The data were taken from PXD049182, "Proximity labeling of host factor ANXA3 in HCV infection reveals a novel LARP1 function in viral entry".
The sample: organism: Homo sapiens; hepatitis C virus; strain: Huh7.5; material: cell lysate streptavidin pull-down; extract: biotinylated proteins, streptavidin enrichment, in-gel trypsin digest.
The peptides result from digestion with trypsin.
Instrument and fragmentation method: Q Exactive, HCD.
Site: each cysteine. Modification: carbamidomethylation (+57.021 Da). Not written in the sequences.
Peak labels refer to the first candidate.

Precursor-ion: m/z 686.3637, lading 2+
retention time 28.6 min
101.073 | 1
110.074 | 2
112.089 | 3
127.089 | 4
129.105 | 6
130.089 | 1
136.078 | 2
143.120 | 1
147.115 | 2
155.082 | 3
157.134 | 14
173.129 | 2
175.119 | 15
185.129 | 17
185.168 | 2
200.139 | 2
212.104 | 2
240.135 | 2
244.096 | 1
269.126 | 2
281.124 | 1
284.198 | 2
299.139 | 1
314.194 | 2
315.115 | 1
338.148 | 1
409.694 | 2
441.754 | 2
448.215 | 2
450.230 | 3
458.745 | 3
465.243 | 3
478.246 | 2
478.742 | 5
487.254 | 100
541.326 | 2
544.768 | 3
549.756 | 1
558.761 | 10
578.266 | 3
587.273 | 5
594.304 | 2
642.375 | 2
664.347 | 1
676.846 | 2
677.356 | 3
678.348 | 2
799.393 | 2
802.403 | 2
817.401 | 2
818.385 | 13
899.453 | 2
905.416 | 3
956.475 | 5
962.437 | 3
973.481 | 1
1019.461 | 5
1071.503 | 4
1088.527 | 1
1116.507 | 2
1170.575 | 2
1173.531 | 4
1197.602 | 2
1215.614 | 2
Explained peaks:
  175.12 y1
  458.75 y7++
  487.25 y8++
  1088.53 y9
  544.77 y9++
  594.30 y10++
  185.13 b2
  284.20 b3
  1197.60 b11
  314.19 y2-NH3
  541.33 y4-NH3
  642.38 y5-NH3
  802.40 y6-NH3
  899.45 y7-NH3
  450.23 y7-NH3++
  956.48 y8-NH3
  478.25 y8-H2O++
  478.74 y8-NH3++
  1071.50 y9-NH3
  1170.58 y10-NH3
  157.13 a2
  677.36 prec-H2O++
  155.08 int(GP)
  315.12 int(GPC)
ID: ALVDGPCTQVRR (strong, 90%)
Calculated monoisotopic mass: 1370.7089 Da
Mass error: +2.9 ppm
Matched intensity: 65%
Bonds covered: 5 of 11
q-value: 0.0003